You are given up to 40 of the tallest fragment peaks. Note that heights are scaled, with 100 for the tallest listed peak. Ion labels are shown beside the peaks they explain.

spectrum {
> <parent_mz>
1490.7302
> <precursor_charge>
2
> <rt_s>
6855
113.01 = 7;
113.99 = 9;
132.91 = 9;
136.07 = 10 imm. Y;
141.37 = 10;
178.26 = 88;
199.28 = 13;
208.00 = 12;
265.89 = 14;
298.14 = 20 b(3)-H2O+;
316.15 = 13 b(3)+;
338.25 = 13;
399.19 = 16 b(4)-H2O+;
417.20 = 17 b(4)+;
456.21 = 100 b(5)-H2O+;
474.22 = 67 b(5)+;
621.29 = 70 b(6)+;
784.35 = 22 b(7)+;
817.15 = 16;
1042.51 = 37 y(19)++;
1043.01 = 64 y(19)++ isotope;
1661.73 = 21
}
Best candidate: (ac)-SSVTGFYIPPISFFGEGALEETADYIK - possible, 60%
Precursor neutral mass: 2979.446 Da

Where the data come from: The sample: organism: Saccharomyces cerevisiae. Proteins were digested with trypsin. Fragmentation technique: HCD.